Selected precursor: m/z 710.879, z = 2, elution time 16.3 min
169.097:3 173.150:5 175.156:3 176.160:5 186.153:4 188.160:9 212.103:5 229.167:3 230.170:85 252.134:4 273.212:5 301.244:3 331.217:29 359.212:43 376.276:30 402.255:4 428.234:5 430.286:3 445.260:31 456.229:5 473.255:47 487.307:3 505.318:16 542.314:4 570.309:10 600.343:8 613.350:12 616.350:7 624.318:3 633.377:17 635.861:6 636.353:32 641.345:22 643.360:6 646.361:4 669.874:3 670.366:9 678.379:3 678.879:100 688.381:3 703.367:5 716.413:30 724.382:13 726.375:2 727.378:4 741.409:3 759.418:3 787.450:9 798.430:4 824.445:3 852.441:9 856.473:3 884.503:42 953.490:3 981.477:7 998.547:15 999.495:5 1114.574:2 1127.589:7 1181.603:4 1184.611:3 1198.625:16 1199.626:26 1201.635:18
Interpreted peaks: y1 (376.276); y2 (505.318); y3 (633.377); b1 (359.212); b2 (473.255); b3 (570.309); b4 (641.345); y2-H2O (487.307); y3-NH3 (616.350); y4-CH4SO (716.413); y5-CH4SO (787.450); y6-CH4SO (884.503); y7-CH4SO (998.547); b2-NH3 (456.229); b4-NH3 (624.318); b5-CH4SO (724.382); b6-CH4SO (852.441); b7-CH4SO (981.477); a1 (331.217); a2 (445.260); a3 (542.314); a4 (613.350); precursor-CH4SO²⁺ (678.879); intact tag (230.170)
Top candidate: [TMT6plex]-ENPAM[Oxidation]QEK[TMT6plex] [99%]
Modified residues: a TMT 6/10/11-plex tag on the N-terminus, oxidation on M5 and a TMT 6/10/11-plex tag on K8 | Formula: C54[13C]8H103N13[15N]2O20S | Theoretical neutral mass: 1419.7434 Da | Intensity explained: 71% | Organism: Homo sapiens | Observed mass: 1419.743 Da | Stretches of unproven order: none

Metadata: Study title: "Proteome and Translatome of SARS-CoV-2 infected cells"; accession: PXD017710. Sample organism: Homo sapiens. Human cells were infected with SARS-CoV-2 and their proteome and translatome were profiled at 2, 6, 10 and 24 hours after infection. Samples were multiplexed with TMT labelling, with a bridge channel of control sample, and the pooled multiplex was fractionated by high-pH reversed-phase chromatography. The sample: run type: fraction series; material: cells; fraction: 2. The digest was prepared with trypsin. Recorded with HCD fragmentation (instrument: Q Exactive HF).